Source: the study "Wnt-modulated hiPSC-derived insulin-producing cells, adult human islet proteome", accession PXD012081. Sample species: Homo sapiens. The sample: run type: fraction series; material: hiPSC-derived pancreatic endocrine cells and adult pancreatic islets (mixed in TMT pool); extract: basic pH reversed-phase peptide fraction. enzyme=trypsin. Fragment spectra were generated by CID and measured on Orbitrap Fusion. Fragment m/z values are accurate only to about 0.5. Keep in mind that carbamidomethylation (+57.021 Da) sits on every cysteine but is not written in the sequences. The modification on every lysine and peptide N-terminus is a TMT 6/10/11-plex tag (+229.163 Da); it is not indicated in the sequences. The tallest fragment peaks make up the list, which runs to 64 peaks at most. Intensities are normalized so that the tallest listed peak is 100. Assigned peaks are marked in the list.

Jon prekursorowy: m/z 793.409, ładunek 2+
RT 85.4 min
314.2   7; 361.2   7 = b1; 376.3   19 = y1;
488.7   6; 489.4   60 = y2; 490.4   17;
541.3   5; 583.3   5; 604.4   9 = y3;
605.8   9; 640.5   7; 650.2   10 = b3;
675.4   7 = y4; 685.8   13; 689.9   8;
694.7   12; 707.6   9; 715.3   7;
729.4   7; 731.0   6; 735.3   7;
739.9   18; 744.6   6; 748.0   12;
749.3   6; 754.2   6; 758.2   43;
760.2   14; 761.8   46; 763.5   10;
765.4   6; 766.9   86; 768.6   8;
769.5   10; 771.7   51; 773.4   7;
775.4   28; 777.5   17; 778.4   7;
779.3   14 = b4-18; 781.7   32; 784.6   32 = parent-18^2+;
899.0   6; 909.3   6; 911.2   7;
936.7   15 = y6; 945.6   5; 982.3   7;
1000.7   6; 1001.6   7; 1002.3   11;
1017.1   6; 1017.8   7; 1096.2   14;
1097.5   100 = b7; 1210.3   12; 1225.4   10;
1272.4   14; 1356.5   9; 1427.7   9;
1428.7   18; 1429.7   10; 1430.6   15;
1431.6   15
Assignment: MECFNADLK
Certainty: 99%
Mods: only the fixed ones
Chemical formula: C63[13C]8H114N14[15N]2O20S2
Bonds covered: 6 of 8
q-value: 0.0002
Taxon: Homo sapiens
Precursor neutral mass: 1584.803 Da